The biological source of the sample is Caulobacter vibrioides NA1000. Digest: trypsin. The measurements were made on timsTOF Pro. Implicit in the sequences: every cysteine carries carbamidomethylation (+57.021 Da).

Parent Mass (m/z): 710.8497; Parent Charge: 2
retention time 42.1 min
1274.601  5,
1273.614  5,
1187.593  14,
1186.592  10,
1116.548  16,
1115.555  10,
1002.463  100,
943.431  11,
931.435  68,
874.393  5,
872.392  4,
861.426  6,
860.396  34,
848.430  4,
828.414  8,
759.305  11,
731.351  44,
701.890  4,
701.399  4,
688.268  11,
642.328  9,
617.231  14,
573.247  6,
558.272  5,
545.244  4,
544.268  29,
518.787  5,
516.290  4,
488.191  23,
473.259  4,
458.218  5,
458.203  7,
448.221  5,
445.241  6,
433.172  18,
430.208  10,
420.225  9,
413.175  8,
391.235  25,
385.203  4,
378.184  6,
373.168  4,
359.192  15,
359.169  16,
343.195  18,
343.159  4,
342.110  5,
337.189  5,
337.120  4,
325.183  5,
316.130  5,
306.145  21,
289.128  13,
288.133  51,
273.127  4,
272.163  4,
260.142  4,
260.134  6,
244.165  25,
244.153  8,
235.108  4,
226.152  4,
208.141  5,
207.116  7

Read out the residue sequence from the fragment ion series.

Precursor neutral mass is 1419.685 Da (m/z 710.8497, charge state 2+).

Stepping through the y ions from the C-terminus, beginning from water plus a proton (19.018):
y2 244.165: +225.147 = a gap (could be K + P, in either order)
y3 359.192: +115.027 = D
y5 731.351: +372.159 = perhaps W + W
y6 860.396: +129.045 = E
y7 931.435: +71.039 = A
y8 1002.463: +71.028 = A
y9 1115.555: +113.092 = L/I
y10 1186.592: +71.037 = A
y11 1273.614: +87.022 = S
Subtract the last y ion from the whole peptide (MH+): 147.08 = F

b ladder from the N-terminus, baseline proton = 1.007:
b2 235.108: +234.101 = a gap (could be A + Y, or F + S, or H + P, in either order)
b3 306.145: +71.037 = A
b? 1274.601: +968.456 = a stretch that the mass alone does not identify
Delta (MH+ - H2O - last b): 128.08 = K

Across the two ladders, b 1274.601 to the complement of y 244.165: 97.07 = P

So far the sequence reads FSALAAE{372.159}DPK, with masses in place of the unread parts. Each L may be isoleucine.

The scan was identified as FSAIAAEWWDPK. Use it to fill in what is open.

The gap of 372.159 is WW, calculated 372.159.
The peptide's calculated mass is 1419.682 Da.

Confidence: 99%
Interpreted peaks: 1002.463: y8, 931.435: y7, 288.133: b3-H2O, 731.351: y5, 860.396: y6, 244.165: y2, 488.191: int. WWD, 306.145: b3, 343.195: int. SAIA, 359.192: y3, 1187.593: y10 M+1, 1115.555: y9, 1186.592: y10, 458.203: int. AAEW, 207.116: a2, 573.247: int. AEWW, 316.130: int. EW, 1273.614: y11, 1274.601: b11, 558.272: y9++, 235.108: b2, 373.168: int. WW